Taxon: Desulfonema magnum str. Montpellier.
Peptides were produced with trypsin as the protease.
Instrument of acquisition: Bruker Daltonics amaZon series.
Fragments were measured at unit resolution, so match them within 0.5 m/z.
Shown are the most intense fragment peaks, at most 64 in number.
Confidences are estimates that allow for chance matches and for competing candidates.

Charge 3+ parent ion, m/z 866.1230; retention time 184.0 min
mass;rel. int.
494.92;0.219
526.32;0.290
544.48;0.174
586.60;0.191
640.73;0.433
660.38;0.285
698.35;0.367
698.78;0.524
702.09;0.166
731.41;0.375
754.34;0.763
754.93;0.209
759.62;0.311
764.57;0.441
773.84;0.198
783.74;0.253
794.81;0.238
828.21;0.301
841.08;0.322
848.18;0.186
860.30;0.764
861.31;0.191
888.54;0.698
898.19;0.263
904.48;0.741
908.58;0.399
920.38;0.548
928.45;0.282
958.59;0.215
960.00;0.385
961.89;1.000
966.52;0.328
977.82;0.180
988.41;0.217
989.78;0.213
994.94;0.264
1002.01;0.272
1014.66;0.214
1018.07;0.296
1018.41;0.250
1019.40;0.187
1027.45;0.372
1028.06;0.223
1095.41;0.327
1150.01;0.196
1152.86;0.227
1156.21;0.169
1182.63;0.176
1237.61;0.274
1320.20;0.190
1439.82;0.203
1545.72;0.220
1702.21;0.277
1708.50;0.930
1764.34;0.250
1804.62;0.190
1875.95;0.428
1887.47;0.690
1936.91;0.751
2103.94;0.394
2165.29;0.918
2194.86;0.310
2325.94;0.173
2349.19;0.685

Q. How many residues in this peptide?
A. It has 23 residues.

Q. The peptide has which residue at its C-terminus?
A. K, lysine.

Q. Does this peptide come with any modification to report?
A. The answer is no.

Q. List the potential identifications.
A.
#1 GPFEIMNEIGIDKTYEVVEAITK: firm, 99%

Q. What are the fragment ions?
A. b5-H2O or y9^2 526.32, y11^2 640.73, y6 660.38, y12^2 698.78, y13^2 754.93, y7 759.62, b14-H2O^2 764.57, b14^2 773.84, y14^2 783.74, prec-H2O^3 860.30, y8 888.54, y16^2 904.48, b17-H2O^2 960.00, y17^2 961.89, b18^2 or y18-H2O^2 1018.41, y18^2 1027.45, y10 1152.86, b14 1545.72, b17 1936.91, b19 2165.29, b21 2349.19

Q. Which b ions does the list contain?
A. b14, b17, b19 and b21.

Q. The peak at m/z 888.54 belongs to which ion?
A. The ion at m/z 888.54 is y8, corresponding to the last 8 residues (EVVEAITK), charge 1+.